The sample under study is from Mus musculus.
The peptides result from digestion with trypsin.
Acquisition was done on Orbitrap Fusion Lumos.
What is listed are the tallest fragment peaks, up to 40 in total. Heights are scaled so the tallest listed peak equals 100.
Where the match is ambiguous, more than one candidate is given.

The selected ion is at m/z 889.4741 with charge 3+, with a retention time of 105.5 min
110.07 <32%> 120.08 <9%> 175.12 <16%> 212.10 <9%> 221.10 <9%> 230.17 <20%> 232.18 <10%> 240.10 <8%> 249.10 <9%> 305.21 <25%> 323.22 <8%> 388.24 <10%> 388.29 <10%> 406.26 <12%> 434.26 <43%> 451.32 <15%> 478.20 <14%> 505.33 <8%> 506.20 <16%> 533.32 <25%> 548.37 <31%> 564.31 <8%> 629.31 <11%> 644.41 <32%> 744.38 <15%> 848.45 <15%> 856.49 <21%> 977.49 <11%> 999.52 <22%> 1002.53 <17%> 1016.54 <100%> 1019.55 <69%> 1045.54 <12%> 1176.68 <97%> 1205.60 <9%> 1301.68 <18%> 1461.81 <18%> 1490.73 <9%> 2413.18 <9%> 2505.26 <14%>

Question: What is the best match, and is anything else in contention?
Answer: (tmtpro)-EVWEELDGLDPNRFNPK(tmtpro) - secure, 99%

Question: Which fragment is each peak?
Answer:
mz,ion
451.32,y1
548.37,y2
1176.68,y7
1461.81,y10
434.26,b1
533.32,b2
848.45,b4
977.49,b5
1205.60,b7
1490.73,b10
644.41,y3-H2O
406.26,a1
505.33,a2
629.31,int. PNRFN
120.08,imm(F)
305.21,cleaved tag

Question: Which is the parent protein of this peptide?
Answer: Nucleobindin-1 (Nucb1, Q02819), residues 229 to 245.

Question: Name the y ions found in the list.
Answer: y1, y2, y7 and y10.

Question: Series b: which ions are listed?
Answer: b1, b2, b4, b5, b7 and b10.

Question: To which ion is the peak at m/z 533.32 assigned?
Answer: The peak at m/z 533.32 is b2: the first 2 residues (EV), charge 1+.